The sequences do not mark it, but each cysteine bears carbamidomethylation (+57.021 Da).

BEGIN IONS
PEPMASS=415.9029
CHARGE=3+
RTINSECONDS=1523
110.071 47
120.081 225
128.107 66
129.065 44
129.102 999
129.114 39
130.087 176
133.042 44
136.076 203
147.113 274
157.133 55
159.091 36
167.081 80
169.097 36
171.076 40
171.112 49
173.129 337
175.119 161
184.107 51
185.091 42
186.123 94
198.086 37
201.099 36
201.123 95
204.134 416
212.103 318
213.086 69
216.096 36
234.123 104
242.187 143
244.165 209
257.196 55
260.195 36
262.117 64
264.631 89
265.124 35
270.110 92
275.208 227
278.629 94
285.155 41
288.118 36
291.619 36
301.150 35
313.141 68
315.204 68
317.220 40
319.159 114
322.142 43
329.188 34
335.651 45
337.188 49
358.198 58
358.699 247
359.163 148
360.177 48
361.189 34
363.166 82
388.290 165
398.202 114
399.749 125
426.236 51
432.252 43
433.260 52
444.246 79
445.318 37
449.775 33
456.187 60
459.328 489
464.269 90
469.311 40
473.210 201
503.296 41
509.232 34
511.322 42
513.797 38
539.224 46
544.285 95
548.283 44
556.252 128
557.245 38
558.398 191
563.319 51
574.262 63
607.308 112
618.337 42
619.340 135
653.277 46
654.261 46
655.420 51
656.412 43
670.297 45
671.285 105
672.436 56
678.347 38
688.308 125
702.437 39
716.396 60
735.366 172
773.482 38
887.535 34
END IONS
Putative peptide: PNFNTNVALKK
How sure: 99%
Lower-ranked matches: nothing close
Chemical formula: C56H92N16O16 | Calculated monoisotopic mass: 1244.6877 Da | Share of listed intensity explained: 42% | Bonds covered: 9 of 10 | Measured neutral mass: 1244.687 Da | Order not shown by the fragments: P1-N2
Peak assignments:
y1	147.11
y2	275.21
y3	388.29
y4	459.33
y5	558.40
y6	672.44
y7	773.48
y8	887.54
b2	212.10
b4	473.21
b5	574.26
b6	688.31
y1-H2O	129.10
y1-NH3	130.09
y2-H2O	257.20
y6-NH3	655.42
b4-NH3	456.19
b5-H2O	556.25
b6-H2O	670.30
b6-NH3	671.29
a2	184.11
int NVA	285.16
int FNT	363.17
imm. F	120.08

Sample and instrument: Sample details: run type: standard. Fragmentation type: HCD. The sample consists of synthetic peptides.